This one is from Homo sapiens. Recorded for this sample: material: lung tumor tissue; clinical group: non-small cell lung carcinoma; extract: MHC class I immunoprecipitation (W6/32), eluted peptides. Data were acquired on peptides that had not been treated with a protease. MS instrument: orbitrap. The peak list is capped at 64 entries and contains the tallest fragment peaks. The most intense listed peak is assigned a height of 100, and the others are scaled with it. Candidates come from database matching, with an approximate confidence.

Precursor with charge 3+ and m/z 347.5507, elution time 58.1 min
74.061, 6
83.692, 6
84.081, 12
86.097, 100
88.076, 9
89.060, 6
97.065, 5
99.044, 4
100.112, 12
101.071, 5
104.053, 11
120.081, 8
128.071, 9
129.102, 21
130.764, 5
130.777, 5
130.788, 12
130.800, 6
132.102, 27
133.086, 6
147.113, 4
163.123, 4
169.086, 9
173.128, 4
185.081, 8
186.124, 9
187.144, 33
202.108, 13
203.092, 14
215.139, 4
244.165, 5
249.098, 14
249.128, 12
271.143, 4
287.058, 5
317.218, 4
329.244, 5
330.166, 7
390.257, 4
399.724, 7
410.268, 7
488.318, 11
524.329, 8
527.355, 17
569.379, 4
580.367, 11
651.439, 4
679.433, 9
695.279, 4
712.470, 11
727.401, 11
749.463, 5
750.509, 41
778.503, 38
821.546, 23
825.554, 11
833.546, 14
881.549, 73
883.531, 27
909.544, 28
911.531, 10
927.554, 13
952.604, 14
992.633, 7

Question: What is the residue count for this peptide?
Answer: 9 amino acid residues.

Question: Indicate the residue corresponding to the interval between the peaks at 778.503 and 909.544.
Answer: The step is 131.041; methionine (M) has residue mass 131.040 and matches it.

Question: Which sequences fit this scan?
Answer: LPRGRVVML (good)

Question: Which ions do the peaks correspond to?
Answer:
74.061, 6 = unassigned
83.692, 6 = unassigned
84.081, 12 = unassigned
86.097, 100 = imm. L/I
88.076, 9 = unassigned
89.060, 6 = unassigned
97.065, 5 = unassigned
99.044, 4 = unassigned
100.112, 12 = unassigned
101.071, 5 = unassigned
104.053, 11 = imm. M
120.081, 8 = unassigned
128.071, 9 = unassigned
129.102, 21 = unassigned
130.764, 5 = unassigned
130.777, 5 = unassigned
130.788, 12 = unassigned
130.800, 6 = unassigned
132.102, 27 = y1
133.086, 6 = unassigned
147.113, 4 = unassigned
163.123, 4 = unassigned
169.086, 9 = unassigned
173.128, 4 = unassigned
185.081, 8 = unassigned
186.124, 9 = unassigned
187.144, 33 = unassigned
202.108, 13 = unassigned
203.092, 14 = unassigned
215.139, 4 = unassigned
244.165, 5 = unassigned
249.098, 14 = unassigned
249.128, 12 = unassigned
271.143, 4 = unassigned
287.058, 5 = unassigned
317.218, 4 = unassigned
329.244, 5 = unassigned
330.166, 7 = unassigned
390.257, 4 = unassigned
399.724, 7 = unassigned
410.268, 7 = unassigned
488.318, 11 = unassigned
524.329, 8 = unassigned
527.355, 17 = unassigned
569.379, 4 = unassigned
580.367, 11 = b5
651.439, 4 = a6
679.433, 9 = b6
695.279, 4 = unassigned
712.470, 11 = unassigned
727.401, 11 = unassigned
749.463, 5 = unassigned
750.509, 41 = a7
778.503, 38 = b7
821.546, 23 = unassigned
825.554, 11 = unassigned
833.546, 14 = unassigned
881.549, 73 = a8
883.531, 27 = unassigned
909.544, 28 = b8
911.531, 10 = unassigned
927.554, 13 = y8
952.604, 14 = unassigned
992.633, 7 = unassigned

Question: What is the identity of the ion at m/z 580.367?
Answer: m/z 580.367, ion b5, the first 5 residues (LPRGR), charge 1+.

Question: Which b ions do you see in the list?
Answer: b5, b6, b7 and b8.

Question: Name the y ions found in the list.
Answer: y1 and y8.

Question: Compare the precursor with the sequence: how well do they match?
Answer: Error -2.1 ppm vs. calculated m/z 347.5514.